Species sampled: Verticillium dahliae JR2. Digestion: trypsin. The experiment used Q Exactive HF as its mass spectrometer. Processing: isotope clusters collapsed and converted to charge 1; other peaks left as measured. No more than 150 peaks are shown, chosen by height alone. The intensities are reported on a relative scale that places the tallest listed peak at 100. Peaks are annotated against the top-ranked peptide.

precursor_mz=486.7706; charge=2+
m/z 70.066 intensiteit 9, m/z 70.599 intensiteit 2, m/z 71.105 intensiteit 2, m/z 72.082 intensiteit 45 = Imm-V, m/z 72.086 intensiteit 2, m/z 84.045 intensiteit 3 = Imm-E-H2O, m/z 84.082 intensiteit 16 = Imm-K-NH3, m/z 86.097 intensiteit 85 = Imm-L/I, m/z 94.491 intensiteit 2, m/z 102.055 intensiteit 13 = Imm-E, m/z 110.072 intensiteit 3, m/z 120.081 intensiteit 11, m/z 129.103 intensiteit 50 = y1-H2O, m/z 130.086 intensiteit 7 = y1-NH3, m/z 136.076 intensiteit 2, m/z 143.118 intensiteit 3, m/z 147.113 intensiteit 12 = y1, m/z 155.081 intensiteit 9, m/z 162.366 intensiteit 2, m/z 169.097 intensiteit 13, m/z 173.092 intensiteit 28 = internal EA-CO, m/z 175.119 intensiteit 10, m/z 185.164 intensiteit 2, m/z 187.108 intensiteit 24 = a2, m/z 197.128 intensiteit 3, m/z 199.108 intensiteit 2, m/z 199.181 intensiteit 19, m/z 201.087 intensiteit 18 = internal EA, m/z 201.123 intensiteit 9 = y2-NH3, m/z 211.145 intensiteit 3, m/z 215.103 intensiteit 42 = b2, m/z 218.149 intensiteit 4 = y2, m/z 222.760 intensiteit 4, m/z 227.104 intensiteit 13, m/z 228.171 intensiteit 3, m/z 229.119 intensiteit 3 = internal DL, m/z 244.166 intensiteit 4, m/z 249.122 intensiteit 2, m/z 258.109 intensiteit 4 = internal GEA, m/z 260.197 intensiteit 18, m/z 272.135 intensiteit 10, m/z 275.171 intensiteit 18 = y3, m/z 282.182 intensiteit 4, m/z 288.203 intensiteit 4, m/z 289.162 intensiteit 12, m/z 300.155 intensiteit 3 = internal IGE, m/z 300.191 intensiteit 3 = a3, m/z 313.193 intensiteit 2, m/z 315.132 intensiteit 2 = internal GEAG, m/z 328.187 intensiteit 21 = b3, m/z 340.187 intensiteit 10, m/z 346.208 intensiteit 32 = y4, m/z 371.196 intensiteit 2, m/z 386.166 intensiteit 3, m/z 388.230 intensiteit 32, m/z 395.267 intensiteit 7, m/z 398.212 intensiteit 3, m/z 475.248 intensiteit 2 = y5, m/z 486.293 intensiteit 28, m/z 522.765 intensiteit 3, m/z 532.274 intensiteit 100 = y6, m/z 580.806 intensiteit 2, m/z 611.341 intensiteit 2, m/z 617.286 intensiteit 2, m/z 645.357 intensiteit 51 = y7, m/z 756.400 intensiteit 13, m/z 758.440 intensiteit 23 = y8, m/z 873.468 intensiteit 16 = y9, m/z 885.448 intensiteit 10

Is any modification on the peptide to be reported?
The answer is no.

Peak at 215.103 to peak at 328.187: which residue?
The spacing comes out at 113.084. That corresponds to leucine or isoleucine (L/I), residue mass 113.084.

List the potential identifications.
{"VDLIGEAGAK": 0.99}

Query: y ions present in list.
y1, y2, y3, y4, y5, y6, y7, y8 and y9.

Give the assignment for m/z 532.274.
m/z 532.274 = y6; the last 6 residues (GEAGAK), charge 1+.

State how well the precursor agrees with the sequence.
Since the calculated m/z is 486.7717, the error works out to -2.2 ppm.

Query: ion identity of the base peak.
What appears at m/z 532.274 is y6, namely the last 6 residues (GEAGAK), charge 1+.